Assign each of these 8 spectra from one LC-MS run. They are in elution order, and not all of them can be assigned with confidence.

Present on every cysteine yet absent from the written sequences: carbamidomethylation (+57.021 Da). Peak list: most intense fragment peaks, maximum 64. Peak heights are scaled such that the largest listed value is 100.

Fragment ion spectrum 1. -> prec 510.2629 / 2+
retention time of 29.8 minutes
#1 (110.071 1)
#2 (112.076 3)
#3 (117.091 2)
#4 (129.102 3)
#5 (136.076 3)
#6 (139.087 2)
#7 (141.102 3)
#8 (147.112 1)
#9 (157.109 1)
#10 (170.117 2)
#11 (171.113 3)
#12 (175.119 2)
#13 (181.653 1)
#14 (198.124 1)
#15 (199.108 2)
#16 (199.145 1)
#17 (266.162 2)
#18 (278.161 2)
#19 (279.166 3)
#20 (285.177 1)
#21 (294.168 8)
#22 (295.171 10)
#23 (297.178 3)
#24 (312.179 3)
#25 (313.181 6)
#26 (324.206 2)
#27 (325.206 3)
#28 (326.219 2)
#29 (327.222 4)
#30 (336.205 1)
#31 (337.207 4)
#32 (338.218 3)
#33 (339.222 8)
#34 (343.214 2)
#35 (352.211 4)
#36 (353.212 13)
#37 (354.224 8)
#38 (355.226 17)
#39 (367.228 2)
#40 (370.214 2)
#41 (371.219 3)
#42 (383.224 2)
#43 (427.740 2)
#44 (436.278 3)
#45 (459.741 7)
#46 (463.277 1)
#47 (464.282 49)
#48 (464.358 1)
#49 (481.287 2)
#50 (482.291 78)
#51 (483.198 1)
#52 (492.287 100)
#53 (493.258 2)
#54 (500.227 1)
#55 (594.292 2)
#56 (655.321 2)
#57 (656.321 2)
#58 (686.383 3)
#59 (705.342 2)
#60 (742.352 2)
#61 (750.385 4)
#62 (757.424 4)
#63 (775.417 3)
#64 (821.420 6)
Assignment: TPAGVM[Oxidation]VSNK
Probability correct: 90%
Also possible: none
Theoretical neutral mass: 1018.5117 Da; Observed mass: 1018.511 Da
Peak identities: y1-H2O at 129.102; y1 at 147.112; a2 at 171.113; b2 at 199.108; y9-CH4SO 2+ at 427.740; y9 2+ at 459.741; y5 at 594.292; y7-CH4SO at 686.383; y7 at 750.385; y8-CH4SO at 757.424; y8 at 821.420

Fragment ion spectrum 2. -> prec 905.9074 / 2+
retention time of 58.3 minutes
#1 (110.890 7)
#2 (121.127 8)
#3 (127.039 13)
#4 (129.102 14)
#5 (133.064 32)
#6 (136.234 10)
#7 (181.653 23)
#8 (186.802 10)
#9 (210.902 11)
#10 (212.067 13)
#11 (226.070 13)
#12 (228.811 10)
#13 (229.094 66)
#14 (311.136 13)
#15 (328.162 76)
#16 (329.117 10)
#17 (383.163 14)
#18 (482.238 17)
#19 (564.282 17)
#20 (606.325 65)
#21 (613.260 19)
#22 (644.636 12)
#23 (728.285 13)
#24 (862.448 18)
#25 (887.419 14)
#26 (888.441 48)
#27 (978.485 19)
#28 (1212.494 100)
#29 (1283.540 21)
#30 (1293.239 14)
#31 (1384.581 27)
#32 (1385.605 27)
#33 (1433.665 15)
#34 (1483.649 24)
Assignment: NNVVTAPCAGVDAGHVDD
Probability correct: 90%
Also possible: none
Theoretical neutral mass: 1809.7952 Da; Organism: Mycobacterium tuberculosis; Observed mass: 1809.800 Da
Peak identities: b2-NH3 at 212.067; b2 at 229.094; b3-NH3 at 311.136; b3 at 328.162; y6 at 613.260; y7 at 728.285; y12 at 1212.494; y13 at 1283.540; y14 at 1384.581; y15 at 1483.649

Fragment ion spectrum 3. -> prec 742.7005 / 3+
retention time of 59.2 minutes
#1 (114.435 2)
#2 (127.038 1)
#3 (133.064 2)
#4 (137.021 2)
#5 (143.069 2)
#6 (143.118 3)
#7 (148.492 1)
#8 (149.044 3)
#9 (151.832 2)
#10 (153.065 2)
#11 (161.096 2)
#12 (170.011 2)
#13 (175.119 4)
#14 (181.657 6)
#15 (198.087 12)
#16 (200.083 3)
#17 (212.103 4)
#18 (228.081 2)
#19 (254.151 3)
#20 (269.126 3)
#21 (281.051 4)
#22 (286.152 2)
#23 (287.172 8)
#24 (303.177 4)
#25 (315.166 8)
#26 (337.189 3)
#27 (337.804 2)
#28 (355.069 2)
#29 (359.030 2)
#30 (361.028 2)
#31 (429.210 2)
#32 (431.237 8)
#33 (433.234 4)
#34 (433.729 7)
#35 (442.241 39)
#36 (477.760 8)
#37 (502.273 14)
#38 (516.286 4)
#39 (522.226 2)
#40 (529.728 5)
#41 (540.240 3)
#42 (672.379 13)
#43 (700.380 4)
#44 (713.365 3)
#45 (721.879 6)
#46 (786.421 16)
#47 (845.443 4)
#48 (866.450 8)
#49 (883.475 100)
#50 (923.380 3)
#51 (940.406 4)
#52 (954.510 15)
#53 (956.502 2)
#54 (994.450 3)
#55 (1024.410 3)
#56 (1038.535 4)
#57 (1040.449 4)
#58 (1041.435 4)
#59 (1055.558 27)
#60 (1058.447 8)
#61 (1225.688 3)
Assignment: GSAVNQDGASNGLTAPNGLAQQR
Probability correct: 99%
Also possible: none
Theoretical neutral mass: 2225.0785 Da; Organism: Mycobacterium tuberculosis; Observed mass: 2225.080 Da
Peak identities: y1 at 175.119; b3-H2O at 198.087; int. PN at 212.103; int. PNG at 269.126; y2-NH3 at 286.152; a4 at 287.172; y2 at 303.177; b4 at 315.166; b5 at 429.210; y3 at 431.237; y8-NH3 2+ at 433.729; y8 2+ at 442.241; y9 2+ at 477.760; y4 at 502.273; b6-NH3 at 540.240; y6 at 672.379; y7 at 786.421; y8-NH3 at 866.450; y8 at 883.475; y9 at 954.510; y10-NH3 at 1038.535; b12-H2O at 1040.449; y10 at 1055.558; b12 at 1058.447

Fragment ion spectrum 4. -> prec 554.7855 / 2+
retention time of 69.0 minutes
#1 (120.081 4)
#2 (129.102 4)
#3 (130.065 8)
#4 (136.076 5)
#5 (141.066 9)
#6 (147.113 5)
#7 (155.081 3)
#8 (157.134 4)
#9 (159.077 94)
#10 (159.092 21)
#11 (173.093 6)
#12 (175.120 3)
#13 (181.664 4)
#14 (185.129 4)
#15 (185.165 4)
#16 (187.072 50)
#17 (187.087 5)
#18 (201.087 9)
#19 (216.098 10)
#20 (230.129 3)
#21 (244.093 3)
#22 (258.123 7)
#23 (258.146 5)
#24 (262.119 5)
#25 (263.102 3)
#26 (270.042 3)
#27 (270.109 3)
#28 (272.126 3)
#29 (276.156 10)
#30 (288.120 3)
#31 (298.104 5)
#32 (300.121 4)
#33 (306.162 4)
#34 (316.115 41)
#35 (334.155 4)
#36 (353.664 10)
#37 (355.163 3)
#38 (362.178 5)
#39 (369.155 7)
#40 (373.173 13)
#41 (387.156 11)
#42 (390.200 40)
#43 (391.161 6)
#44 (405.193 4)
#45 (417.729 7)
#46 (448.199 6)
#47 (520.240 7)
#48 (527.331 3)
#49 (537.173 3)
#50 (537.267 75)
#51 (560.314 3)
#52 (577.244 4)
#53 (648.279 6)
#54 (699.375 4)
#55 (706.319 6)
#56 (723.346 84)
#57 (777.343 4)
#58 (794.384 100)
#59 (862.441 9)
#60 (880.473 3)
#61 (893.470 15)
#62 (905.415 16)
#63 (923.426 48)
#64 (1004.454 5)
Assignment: SQVLRDYLD
Probability correct: 85%
Also possible: none
Theoretical neutral mass: 1107.5560 Da; Organism: Mycobacterium tuberculosis; Observed mass: 1107.556 Da
Peak identities: Imm-Y at 136.076; b2 at 216.098; b6 at 699.375; b7 at 862.441; y7 at 893.470

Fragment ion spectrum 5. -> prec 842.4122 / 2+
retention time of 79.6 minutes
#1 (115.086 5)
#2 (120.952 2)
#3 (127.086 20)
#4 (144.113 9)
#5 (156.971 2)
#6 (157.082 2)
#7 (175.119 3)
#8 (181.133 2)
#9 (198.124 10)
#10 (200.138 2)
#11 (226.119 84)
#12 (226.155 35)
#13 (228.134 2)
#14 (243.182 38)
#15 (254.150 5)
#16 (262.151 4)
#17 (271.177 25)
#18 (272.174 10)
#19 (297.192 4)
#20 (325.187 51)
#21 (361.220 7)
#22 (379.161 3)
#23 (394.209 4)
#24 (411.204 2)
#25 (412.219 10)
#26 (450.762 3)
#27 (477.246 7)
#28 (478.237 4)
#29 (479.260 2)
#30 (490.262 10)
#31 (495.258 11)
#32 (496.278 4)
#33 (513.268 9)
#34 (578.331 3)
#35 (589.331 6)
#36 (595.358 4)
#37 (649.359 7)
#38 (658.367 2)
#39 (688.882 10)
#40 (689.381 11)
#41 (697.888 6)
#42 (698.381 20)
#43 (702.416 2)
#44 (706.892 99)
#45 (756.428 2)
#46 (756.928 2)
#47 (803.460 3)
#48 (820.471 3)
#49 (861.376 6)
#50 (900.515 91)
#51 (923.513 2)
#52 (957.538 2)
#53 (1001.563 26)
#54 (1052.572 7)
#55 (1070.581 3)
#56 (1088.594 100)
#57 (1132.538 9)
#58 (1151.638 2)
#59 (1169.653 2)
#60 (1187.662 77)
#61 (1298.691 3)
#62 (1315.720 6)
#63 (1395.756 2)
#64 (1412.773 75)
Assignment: AFGYLPGPNGPEPDPR
Probability correct: 60%
Also possible: none
Observed mass: 1682.810 Da
Peak identities: y1 at 175.119; y2 at 272.174; y11 at 1132.538

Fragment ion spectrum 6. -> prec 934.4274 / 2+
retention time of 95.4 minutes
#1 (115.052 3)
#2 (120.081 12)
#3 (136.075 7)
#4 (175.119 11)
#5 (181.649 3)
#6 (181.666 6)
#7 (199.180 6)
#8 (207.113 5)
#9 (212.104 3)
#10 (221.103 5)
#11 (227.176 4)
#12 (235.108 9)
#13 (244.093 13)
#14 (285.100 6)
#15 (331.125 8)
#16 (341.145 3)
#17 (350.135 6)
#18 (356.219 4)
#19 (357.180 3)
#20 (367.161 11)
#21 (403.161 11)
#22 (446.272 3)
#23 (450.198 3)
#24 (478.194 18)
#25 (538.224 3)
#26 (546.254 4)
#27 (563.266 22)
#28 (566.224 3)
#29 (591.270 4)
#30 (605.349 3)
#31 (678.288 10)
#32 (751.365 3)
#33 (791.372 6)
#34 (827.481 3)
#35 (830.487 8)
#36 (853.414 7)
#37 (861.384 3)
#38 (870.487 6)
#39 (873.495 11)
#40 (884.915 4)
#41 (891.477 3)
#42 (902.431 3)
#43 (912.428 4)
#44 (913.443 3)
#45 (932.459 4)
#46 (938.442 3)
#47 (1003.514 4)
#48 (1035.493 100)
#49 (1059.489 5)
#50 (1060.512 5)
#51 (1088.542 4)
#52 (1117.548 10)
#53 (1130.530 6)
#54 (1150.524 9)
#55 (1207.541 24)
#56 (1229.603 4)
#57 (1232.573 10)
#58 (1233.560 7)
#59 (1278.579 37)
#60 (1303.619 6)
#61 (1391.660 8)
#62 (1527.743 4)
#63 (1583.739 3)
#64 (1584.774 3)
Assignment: M[Oxidation]HGPAEVAFTCELFSR
Probability correct: 90%
Also possible: none
Theoretical neutral mass: 1866.8393 Da; Organism: Mycobacterium tuberculosis; Observed mass: 1866.840 Da
Peak identities: Imm-F at 120.081; y1 at 175.119; b2-CH4SO at 221.103; b2 at 285.100; precursor-CH4SO 2+ at 902.431; y7 at 912.428; y8 at 1059.489; y9 at 1130.530; y10 at 1229.603; y14 at 1583.739
Likely interfering peptide: FSDQIAGDPFIDMQER/2 at m/z 934.93, with b2 at 235.108; b3 at 350.135; b4 at 478.194; y5 at 678.288; y6 at 791.372; y7 at 938.442; y8 at 1035.493; y9 at 1150.524; y10 at 1207.541; y11 at 1278.579; y12 at 1391.660

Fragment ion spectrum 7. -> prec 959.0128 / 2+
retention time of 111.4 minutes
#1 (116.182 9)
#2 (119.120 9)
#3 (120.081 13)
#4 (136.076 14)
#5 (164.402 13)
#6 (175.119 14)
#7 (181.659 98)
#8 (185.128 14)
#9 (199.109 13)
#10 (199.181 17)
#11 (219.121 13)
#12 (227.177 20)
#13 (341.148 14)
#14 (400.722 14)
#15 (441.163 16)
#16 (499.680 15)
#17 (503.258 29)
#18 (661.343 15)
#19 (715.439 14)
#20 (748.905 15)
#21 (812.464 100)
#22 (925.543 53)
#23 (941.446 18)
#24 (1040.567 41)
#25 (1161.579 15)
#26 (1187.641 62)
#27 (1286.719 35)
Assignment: LLAADM[Oxidation]VFDLPVIGEAAR
Probability correct: 90%
Also possible: none
Theoretical neutral mass: 1916.0077 Da; Organism: Mycobacterium tuberculosis; Observed mass: 1916.011 Da
Peak identities: Imm-F at 120.081; y1 at 175.119; int. LA at 185.128; a2 at 199.181; b2 at 227.177; y5 at 503.258; y8 at 812.464; y9 at 925.543; y10 at 1040.567; y11 at 1187.641; y12 at 1286.719

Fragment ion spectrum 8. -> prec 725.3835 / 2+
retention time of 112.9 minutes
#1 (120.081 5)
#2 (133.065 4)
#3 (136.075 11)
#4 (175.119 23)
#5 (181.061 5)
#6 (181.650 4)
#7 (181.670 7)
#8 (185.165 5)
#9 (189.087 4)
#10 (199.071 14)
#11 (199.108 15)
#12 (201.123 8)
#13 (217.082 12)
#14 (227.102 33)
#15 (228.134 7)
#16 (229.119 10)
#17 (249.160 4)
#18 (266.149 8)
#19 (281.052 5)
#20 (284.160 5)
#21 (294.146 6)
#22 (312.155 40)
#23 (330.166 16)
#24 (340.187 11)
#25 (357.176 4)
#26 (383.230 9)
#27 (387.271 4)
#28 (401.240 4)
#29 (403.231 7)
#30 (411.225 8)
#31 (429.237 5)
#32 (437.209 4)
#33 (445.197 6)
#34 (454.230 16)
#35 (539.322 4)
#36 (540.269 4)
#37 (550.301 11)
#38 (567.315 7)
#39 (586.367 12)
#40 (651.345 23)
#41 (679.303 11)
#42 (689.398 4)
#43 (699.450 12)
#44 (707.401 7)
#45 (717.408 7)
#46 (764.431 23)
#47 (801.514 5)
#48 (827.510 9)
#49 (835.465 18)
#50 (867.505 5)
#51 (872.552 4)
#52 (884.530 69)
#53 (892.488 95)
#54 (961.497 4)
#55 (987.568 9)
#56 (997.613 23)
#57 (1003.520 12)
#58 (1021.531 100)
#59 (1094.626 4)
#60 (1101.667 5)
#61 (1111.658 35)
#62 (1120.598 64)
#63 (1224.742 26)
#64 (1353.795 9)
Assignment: ESIVEGALTFLDR
Probability correct: 99%
Also possible: none
Theoretical neutral mass: 1448.7511 Da; Organism: Mycobacterium tuberculosis; Observed mass: 1448.752 Da
Peak identities: Imm-F at 120.081; y1 at 175.119; a2 at 189.087; b2-H2O at 199.071; int. SI at 201.123; b2 at 217.082; int. VE at 229.119; b3-H2O at 312.155; b3 at 330.166; int. VEGA at 357.176; a4 at 401.240; y3 at 403.231; b4-H2O at 411.225; b4 at 429.237; b5-H2O at 540.269; y4 at 550.301; y5 at 651.345; y6 at 764.431; y7 at 835.465; y8 at 892.488; y9-H2O at 1003.520; y9 at 1021.531; y10 at 1120.598

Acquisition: The sample was obtained from Mycobacterium tuberculosis H37Rv. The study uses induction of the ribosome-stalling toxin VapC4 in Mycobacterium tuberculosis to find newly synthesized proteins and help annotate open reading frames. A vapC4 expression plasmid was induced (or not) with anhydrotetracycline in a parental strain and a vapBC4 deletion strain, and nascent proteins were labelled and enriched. Cultures induced with anhydrotetracycline 36 h, labelled with azidohomoalanine 12 h; newly synthesized proteins captured on alkyne click-chemistry resin, on-column trypsin digestion; label-free LC-MS/MS on Orbitrap Eclipse. Enzyme: trypsin. Run on Orbitrap Eclipse.